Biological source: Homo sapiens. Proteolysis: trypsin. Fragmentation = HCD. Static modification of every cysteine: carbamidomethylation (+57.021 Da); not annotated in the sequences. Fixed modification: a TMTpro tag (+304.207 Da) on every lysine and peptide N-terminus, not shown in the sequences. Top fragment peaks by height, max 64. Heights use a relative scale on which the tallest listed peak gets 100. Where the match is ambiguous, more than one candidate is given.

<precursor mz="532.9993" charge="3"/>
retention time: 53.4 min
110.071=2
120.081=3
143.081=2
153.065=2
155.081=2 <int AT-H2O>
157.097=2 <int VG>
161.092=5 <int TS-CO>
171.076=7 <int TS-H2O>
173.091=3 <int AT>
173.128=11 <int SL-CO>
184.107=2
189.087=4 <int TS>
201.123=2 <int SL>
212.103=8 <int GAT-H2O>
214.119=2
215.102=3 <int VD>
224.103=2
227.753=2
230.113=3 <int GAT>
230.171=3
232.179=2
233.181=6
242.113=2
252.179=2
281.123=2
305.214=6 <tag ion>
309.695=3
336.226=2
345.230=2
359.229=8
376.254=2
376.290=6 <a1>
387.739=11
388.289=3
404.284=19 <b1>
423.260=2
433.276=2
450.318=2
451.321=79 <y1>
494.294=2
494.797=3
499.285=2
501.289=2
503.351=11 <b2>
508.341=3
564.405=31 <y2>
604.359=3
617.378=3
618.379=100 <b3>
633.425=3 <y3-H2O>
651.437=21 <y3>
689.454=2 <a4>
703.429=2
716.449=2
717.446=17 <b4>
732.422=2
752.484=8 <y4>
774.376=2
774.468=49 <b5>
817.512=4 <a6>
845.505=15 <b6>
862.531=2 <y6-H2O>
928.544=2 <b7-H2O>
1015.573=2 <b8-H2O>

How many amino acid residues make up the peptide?
The peptide has 10 residues.

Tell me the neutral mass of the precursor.
The expression (m/z − 1.00728) × 3 evaluates to 1595.976 Da.

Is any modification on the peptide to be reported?
No reportable modification.

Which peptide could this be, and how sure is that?
VVDVGATSLK
Reliability: 99%
Runners-up: none close

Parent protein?
Ras-related protein Rab-17 (RAB17, Q9H0T7), residues 59 to 68.

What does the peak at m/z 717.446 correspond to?
The peak at m/z 717.446 is the ion b4, which here means the first 4 residues (VVDV), charge 1+.

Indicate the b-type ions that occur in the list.
b1, b2, b3, b4, b5 and b6.